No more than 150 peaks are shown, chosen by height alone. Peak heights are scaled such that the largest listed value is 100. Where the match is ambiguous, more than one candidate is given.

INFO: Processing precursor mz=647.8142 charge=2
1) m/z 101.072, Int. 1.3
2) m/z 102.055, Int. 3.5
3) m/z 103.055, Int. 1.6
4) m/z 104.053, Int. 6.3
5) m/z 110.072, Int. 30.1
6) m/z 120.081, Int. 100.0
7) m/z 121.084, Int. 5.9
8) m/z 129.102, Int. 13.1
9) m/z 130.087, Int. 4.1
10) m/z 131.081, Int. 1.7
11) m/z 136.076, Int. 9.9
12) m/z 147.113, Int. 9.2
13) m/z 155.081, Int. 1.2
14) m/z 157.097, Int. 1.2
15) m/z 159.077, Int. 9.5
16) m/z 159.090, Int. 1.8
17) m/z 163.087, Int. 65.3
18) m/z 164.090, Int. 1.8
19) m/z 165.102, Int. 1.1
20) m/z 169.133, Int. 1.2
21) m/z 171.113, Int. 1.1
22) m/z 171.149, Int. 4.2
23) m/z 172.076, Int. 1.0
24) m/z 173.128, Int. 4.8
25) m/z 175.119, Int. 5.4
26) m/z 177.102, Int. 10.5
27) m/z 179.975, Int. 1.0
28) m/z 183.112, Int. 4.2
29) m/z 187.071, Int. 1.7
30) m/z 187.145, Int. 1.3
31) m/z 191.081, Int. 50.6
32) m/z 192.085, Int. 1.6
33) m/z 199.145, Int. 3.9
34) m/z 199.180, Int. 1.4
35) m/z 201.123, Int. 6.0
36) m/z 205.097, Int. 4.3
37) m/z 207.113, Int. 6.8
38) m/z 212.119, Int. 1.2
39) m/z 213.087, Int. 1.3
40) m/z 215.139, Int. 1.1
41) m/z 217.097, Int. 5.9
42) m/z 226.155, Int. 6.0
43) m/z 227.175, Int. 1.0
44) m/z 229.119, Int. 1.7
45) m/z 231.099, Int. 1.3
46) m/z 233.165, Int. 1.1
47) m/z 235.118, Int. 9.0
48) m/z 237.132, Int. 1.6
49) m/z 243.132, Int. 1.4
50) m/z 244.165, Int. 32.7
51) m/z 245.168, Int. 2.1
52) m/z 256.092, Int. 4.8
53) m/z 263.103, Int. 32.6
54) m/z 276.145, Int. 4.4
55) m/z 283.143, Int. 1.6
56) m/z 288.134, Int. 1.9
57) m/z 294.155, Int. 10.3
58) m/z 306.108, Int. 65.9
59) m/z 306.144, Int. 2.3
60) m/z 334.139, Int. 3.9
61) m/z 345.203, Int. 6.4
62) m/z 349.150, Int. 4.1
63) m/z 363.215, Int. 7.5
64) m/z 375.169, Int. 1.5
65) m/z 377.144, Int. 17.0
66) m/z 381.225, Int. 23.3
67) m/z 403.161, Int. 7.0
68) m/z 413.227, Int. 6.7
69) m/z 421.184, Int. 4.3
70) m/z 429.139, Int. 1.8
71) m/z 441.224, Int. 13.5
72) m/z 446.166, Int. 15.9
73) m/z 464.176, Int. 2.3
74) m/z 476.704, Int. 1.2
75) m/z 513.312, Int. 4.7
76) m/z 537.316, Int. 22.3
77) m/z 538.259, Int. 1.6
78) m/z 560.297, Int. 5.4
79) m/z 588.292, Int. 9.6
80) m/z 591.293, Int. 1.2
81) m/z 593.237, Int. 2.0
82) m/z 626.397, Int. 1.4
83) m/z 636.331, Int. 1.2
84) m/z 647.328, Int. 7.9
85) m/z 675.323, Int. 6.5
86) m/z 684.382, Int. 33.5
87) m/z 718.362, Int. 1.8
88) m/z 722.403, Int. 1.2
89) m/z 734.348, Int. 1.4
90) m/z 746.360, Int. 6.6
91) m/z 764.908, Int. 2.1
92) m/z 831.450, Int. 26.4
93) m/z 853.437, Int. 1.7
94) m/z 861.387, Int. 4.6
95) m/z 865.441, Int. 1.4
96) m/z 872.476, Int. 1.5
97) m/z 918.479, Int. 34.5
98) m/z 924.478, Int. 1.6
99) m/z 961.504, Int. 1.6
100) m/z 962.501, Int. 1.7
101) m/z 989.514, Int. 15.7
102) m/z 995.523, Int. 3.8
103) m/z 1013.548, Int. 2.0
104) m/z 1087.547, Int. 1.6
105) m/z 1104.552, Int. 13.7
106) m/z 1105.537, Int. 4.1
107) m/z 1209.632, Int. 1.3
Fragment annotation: 120.081 [immonium F], 306.108 [b2], 163.087 [a1], 191.081 [b1], 918.479 [y8], 684.382 [y6], 244.165 [y2], 110.072 [immonium H], 831.450 [y7], 381.225 [y3], 537.316 [y5], 377.144 [b3], 446.166 [b4-18], 989.514 [y9], 1104.552 [y10], 441.224 [FGVH internal], 129.102 [y1-18], 177.102 [FG-28 internal], 294.155 [GVH internal], 159.077 [AS internal], 147.113 [y1], 235.118 [HP internal], 363.215 [y3-18], 226.155 [y2-18], 121.084 [immonium F isotope], 205.097 [FG internal], 349.150 [a3], 130.087 [y1-17], 464.176 [b4], 306.144 [ASF internal], 245.168 [y2 isotope], 593.237 [b5-18], 288.134 [ASF-18 internal], 164.090 [a1 isotope], 187.071 [DA internal], 131.081 [AS-28 internal], 192.085 [b1 isotope], 157.097 [GV internal]
Candidate sequences:
1. (+43.01)-FDASFFGVHPK (confidence 90%)
Calculated mass: 1293.6142 Da; Mass error: -0.3 ppm; Bond coverage: 9 of 10; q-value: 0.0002; Source protein: Fatty acid synthase (FASN, P49327); Organism: Homo sapiens

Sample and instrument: The biological material was derived from Homo sapiens. Experimental condition: strain: MCF7; material: whole cell lysate; extract: affinity pull-down on immobilised UNC0965 (biotinylated UNC0638). Proteins were subjected to digestion with trypsin. Run on Q Exactive. These are deconvoluted peaks, so an ion of higher charge, the precursor included, can appear at its 1+ m/z.